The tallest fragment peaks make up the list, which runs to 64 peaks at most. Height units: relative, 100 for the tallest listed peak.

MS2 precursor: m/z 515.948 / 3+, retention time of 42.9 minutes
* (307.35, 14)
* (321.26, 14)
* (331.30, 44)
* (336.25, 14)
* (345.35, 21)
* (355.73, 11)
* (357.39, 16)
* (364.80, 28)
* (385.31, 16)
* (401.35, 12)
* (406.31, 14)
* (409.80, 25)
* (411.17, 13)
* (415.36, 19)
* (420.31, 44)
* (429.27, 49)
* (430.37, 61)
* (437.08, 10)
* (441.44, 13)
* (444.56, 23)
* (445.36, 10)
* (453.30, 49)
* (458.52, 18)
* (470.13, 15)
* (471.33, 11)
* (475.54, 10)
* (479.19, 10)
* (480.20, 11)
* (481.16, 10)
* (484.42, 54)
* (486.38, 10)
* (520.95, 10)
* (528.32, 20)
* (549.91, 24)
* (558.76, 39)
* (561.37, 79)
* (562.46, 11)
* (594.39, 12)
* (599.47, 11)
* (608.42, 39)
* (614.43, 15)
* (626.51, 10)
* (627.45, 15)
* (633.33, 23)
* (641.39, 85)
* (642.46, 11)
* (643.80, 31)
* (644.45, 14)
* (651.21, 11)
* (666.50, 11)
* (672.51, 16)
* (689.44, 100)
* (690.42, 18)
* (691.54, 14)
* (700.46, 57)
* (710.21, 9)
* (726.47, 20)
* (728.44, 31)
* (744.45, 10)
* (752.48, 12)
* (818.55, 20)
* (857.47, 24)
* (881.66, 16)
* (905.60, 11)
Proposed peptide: LREEISEQMVALK (confidence 0.99)
Modifications: none
Elemental formula: C66H116N18O22S
Calculated monoisotopic mass: 1544.8232 Da
Share of listed intensity explained: 64%
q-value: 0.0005
Observed mass: 1544.822 Da
Fragment annotation: 321.26 -> b5(2+), 331.30 -> y3, 345.35 -> y6(2+), 364.80 -> b6(2+), 409.80 -> y7(2+), 420.31 -> b7-H2O(2+), 429.27 -> b7(2+), 430.37 -> y4, 453.30 -> y8(2+), 484.42 -> b8-H2O(2+), 528.32 -> b4, 558.76 -> b9(2+), 561.37 -> y5, 562.46 -> y5+i, 608.42 -> b10(2+), 641.39 -> b5, 642.46 -> b5+i, 643.80 -> b11(2+), 689.44 -> y6, 690.42 -> y6+i, 700.46 -> b12(2+), 728.44 -> b6, 818.55 -> y7, 857.47 -> b7, 905.60 -> y8

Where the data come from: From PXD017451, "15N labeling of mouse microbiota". The sample: organism: Mus musculus gut microbiota; material: stool; treatment: 15N-labelled diet; mixture: labelled sample plus unlabelled day 0 reference. The protease used was trypsin. The instrument in this experiment was LTQ Orbitrap Elite; ions were fragmented by CID. Fragment m/z values are accurate only to about 0.5.